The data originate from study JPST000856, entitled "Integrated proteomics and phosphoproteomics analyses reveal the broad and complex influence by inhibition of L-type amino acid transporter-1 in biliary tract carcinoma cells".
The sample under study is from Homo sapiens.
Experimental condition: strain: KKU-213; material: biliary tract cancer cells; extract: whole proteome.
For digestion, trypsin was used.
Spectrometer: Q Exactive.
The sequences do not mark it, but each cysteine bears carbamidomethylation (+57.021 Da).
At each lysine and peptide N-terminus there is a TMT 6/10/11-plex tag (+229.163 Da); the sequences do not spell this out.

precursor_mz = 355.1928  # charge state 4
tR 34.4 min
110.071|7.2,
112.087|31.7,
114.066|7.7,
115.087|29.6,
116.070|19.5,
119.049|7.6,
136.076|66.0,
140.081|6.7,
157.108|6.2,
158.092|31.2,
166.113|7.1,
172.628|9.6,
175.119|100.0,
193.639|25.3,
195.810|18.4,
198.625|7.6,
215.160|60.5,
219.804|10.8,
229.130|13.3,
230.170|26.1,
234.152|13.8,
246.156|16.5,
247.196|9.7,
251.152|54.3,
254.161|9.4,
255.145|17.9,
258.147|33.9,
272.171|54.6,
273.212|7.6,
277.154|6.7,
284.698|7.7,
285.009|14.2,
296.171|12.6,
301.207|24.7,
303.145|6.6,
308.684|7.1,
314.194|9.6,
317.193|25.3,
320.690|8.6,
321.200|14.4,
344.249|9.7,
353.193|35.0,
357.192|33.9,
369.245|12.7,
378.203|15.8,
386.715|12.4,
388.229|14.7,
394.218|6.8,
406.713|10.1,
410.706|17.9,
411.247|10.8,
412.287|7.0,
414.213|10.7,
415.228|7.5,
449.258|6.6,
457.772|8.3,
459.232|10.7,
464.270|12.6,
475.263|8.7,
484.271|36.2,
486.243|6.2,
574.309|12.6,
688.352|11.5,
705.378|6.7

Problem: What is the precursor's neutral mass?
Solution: The m/z less the proton mass (1.00728), all multiplied by 4, is 1416.742 Da.

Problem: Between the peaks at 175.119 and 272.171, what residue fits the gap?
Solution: Spacing 97.052 -> proline (P), residue mass 97.053.

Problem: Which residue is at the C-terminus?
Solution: Arginine [R].

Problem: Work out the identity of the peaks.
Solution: 175.12 [y1+] | 272.17 [y2+] | 459.23 [y7++] | 193.64 [b1++] | 251.15 [b2++] | 157.11 [y1-H2O+] | 158.09 [y1-NH3+] | 254.16 [y2-H2O+] | 255.15 [y2-NH3+] | 484.27 [b2-NH3+] | 112.09 [immonium R-NH3] | 136.08 [immonium Y] | 230.17 [tag ion]

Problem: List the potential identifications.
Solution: RDYDRNPPR (confidence 0.95)

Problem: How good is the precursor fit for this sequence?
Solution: Referenced to the computed m/z of 355.1929, the error is -0.3 ppm.

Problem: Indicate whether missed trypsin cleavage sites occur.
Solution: The number of missed sites is 2: after R1 and R5.

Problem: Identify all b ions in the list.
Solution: b1 and b2.